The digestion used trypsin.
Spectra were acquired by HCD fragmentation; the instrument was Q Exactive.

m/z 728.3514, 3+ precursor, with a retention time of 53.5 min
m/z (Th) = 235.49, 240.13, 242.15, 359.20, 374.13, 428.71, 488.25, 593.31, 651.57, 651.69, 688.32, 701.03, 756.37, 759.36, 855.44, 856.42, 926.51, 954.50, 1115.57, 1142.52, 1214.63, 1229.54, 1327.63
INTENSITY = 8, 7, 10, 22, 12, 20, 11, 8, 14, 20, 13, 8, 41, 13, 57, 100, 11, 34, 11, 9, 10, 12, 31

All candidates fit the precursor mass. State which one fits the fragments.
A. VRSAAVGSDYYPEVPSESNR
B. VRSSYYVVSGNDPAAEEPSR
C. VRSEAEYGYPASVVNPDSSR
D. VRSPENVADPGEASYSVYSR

B; VRSSYYVVSGNDPAAEEPSR. Matched b and y ions per candidate: 0 for A, 13 for B, 1 for C and 0 for D.

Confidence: confident, 99%
Peaks accounted for: 240.13 (internal-PAA), 359.20 (y3), 374.13 (internal-SGND), 428.71 (y8(2+)), 488.25 (y4), 593.31 (b5), 688.32 (y6), 756.37 (b6), 759.36 (y7), 855.44 (b7), 856.42 (y8), 926.51 (a8), 954.50 (b8), 1142.52 (y11), 1229.54 (y12), 1327.63 (b12)